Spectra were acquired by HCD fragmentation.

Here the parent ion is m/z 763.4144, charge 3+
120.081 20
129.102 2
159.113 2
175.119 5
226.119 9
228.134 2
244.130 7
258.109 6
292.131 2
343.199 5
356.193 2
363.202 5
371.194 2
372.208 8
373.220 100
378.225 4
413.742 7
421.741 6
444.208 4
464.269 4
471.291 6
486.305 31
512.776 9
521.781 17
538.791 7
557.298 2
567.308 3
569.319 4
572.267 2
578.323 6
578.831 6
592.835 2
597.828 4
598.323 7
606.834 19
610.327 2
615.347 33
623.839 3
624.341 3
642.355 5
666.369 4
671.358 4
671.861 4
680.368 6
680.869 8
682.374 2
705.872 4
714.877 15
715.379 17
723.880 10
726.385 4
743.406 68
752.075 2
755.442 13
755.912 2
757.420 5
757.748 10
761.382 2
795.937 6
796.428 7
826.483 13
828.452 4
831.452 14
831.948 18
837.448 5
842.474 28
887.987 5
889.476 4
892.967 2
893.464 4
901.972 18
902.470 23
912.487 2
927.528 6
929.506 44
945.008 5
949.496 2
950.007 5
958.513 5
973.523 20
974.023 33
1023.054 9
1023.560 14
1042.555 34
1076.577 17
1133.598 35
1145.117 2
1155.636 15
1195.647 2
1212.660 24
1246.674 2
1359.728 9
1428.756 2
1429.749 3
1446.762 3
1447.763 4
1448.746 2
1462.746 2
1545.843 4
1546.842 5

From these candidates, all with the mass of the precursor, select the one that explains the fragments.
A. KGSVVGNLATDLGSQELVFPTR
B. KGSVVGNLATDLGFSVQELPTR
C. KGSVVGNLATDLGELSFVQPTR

B fits best. The b and y ions that match come to 24 for A, 38 for B and 25 for C.

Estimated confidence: high, 99%
Peak annotations:
m/z 373.220: y3
m/z 743.406: y6
m/z 929.506: y8
m/z 1133.598: y10
m/z 1042.555: b11
m/z 615.347: y5
m/z 486.305: y4
m/z 842.474: y7
m/z 1212.660: b13
m/z 902.470: b18++ isotope
m/z 120.081: F immonium
m/z 606.834: b13++
m/z 901.972: b18++
m/z 521.781: b11++
m/z 1076.577: y9
m/z 715.379: b15-H2O++ isotope
m/z 714.877: b15-H2O++
m/z 1155.636: b12
m/z 826.483: b9
m/z 755.442: b8
m/z 723.880: b15++
m/z 226.119: int GSV-H2O
m/z 1359.728: b14
m/z 512.776: b11-H2O++
m/z 372.208: y6++
m/z 680.869: b14++ isotope
m/z 244.130: int GSV
m/z 598.323: y5-NH3
m/z 538.791: y9++
m/z 413.742: b9++
m/z 927.528: b10
m/z 471.291: b5
m/z 680.368: b14++
m/z 258.109: int QE
m/z 421.741: y7++
m/z 578.323: b12++
m/z 343.199: int GSVV
m/z 642.355: b7
m/z 950.007: b19-NH3++
m/z 1546.842: b16 isotope
m/z 175.119: y1
m/z 837.448: b17++
m/z 363.202: y6-H2O++
m/z 958.513: b19++
m/z 1545.843: b16
m/z 726.385: y6-NH3
m/z 671.861: b14-NH3++
m/z 597.828: b13-H2O++
m/z 893.464: b18-NH3++
m/z 671.358: b14-H2O++
m/z 444.208: int SVQE
m/z 464.269: b10++
m/z 1447.763: b15 isotope
m/z 569.319: b12-H2O++
m/z 378.225: b8++
m/z 624.341: b7-H2O
m/z 567.308: y10++
m/z 1446.762: b15
m/z 623.839: y11++
m/z 1246.674: y11
m/z 228.134: int NL
m/z 1462.746: y13
m/z 1428.756: b15-H2O
m/z 371.194: int QEL
m/z 892.967: b18-H2O++
m/z 292.131: int GFS
m/z 356.193: y3-NH3
m/z 912.487: y8-NH3